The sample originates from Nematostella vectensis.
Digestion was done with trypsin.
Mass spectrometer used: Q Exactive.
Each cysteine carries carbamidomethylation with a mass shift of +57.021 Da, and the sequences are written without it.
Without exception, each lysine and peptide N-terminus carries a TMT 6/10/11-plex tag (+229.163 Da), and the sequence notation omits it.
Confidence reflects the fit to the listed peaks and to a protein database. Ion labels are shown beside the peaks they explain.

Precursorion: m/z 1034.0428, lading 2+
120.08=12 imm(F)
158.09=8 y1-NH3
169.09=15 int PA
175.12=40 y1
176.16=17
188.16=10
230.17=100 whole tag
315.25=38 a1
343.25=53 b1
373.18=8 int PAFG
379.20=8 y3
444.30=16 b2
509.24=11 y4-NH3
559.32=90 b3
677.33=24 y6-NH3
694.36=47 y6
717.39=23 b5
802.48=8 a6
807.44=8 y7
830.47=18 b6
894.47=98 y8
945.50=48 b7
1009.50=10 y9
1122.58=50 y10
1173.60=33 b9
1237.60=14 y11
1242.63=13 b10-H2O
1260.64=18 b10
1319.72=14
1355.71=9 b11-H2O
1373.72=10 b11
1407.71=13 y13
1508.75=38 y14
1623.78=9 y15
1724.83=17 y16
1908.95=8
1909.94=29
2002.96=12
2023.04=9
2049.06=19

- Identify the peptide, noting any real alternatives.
  1. LTDTGIDLDSIPAFGFR | 0.99

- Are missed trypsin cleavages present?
  No, none.

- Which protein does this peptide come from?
  Integrin beta (NEMVEDRAFT_v1g123281, A7SM23), residues 161 to 177.

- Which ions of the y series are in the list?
  y1, y3, y6, y7, y8, y9, y10, y11, y13, y14, y15 and y16.

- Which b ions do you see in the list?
  b1, b2, b3, b5, b6, b7, b9, b10 and b11.